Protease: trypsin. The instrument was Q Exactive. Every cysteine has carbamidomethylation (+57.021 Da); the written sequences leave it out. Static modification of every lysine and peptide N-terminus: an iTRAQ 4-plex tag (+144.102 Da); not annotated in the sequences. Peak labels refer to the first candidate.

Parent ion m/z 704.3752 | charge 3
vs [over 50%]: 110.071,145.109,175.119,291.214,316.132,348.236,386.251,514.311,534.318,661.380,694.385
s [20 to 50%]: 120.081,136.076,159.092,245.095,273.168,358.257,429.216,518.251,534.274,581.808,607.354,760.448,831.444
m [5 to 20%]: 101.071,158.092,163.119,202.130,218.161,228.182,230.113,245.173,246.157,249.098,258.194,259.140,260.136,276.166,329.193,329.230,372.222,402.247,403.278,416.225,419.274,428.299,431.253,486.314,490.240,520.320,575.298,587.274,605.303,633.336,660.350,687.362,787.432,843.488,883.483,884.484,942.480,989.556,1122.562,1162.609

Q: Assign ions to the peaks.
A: 291.21 -> y1 +K, 419.27 -> y2 +Q, 520.32 -> y3 +T, 607.35 -> y4 +S, 694.39 -> y5 +S, 831.44 -> y6 +H, 416.23 -> y6²⁺, 1122.56 -> y8 +YQ, 202.13 -> b1 +G, 273.17 -> b2 +A, 386.25 -> b3 +I, 514.31 -> b4 +Q, 661.38 -> b5 +F, 760.45 -> b6 +V, 989.56 -> b8 +TQ, 402.25 -> y2-NH3, 942.48 -> y7-NH3, 843.49 -> b7-H2O, 245.17 -> a2, 358.26 -> a3, 486.31 -> a4, 230.11 -> int. TQ, 101.07 -> immonium Q, 110.07 -> immonium H, 120.08 -> immonium F, 136.08 -> immonium Y, 145.11 -> intact tag

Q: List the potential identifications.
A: GAIQFVTQYQHSSTQK
Confidence: 0.99
Also possible: none in contention

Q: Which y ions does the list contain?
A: y1, y2, y3, y4, y5, y6 and y8.